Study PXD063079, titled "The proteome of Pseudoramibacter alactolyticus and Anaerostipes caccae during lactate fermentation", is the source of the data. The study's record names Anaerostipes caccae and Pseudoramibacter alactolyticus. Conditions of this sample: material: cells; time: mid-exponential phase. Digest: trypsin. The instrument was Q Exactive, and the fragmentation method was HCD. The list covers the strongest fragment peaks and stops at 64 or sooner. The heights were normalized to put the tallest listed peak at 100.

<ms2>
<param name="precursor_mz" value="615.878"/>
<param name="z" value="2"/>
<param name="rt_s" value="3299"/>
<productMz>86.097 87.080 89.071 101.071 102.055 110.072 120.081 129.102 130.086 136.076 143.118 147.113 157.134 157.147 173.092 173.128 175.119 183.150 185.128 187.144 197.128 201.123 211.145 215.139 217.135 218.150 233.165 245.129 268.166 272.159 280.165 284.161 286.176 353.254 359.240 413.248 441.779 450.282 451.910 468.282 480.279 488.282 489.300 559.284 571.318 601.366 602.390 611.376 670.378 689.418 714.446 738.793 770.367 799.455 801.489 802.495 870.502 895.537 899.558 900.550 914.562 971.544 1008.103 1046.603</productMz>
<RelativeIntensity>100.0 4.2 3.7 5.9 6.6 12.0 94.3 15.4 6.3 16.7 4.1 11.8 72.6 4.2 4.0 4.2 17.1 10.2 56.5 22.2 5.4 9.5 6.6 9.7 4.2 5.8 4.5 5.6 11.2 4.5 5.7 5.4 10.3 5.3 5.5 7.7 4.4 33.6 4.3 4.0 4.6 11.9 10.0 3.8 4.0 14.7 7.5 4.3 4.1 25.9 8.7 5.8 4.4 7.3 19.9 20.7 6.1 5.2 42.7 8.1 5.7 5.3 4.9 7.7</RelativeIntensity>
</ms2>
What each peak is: 86.097 -> imm(L/I); 120.081 -> imm(F); 129.102 -> y1-18; 130.086 -> y1-17; 147.113 -> y1; 157.134 -> a2; 183.150 -> int(PL-28); 185.128 -> b2; 201.123 -> y2-17; 211.145 -> int(PL); 217.135 -> int(FP-28); 218.150 -> y2; 245.129 -> int(FP); 272.159 -> y3-17; 450.282 -> y9(2+); 489.300 -> y5; 602.390 -> y6; 611.376 -> int(PLSISL); 689.418 -> y7; 899.558 -> y9
First choice: ALFPLSISLAAK
Confidence in the match: 0.99
Chemical formula: C59H99N13O15
Monoisotopic mass: 1229.7384 Da
Explained intensity: 61%
Backbone bonds with an ion: 7 of 11
Protein match: Selenate reductase, YgfK subunit (ANACAC_03781, B0MJG9)
Residues: 329-340
Species: Anaerostipes caccae
Order not fixed by the main ion series: A1-L2, P4-L5, S8-A10